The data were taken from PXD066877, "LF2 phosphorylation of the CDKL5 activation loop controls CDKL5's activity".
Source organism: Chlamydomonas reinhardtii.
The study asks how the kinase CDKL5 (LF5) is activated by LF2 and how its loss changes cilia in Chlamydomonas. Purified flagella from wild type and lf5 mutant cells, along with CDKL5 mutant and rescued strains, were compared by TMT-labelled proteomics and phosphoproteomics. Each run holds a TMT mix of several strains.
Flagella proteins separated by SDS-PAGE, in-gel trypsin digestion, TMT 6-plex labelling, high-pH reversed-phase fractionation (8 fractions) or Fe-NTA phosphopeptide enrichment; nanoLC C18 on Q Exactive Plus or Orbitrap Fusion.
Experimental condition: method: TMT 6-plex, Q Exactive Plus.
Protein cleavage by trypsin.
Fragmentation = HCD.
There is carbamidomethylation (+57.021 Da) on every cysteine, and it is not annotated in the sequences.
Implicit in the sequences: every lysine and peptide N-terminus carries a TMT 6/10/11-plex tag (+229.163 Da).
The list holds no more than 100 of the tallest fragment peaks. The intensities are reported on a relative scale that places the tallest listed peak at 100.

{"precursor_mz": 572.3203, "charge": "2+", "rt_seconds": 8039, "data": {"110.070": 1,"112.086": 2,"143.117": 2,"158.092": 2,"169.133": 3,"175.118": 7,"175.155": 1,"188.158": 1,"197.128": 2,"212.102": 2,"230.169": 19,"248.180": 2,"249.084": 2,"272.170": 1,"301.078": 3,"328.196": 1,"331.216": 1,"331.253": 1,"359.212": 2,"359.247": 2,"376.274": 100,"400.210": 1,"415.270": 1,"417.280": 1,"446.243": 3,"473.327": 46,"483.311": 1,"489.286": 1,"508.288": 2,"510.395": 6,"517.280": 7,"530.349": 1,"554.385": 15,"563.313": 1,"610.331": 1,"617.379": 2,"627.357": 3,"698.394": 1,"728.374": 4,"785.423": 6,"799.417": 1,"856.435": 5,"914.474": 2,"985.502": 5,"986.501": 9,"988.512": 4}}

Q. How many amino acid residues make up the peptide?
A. 9 residues.

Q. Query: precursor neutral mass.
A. Taking the proton mass 1.00728 off the m/z and then multiplying by 2 gives 1142.626 Da.

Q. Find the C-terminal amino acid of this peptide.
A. Arginine, symbol R.

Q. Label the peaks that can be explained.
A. 175.118 (y1+); 627.357 (y6+); 698.394 (y7+); 785.423 (y8+); 359.212 (b1+); 446.243 (b2+); 517.280 (b3+); 728.374 (b5+); 799.417 (b6+); 856.435 (b7+); 158.092 (y1-NH3+); 328.196 (y3-NH3+); 610.331 (y6-NH3+); 331.216 (a1+); 489.286 (a3+); 563.313 (precursor-H2O++); 112.086 (immonium R-NH3); 230.169 (cleaved tag)

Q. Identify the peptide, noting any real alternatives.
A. ESAPNAGIR (confidence 99%)

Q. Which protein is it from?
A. Carbohydrate kinase PfkB domain-containing protein (CHLRE_01g039850v5, A0A2K3E7B6), residues 9 to 17.

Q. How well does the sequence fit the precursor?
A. The m/z should be 572.3196 in theory, so the error is +1.2 ppm.

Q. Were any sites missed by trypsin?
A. Count: 0.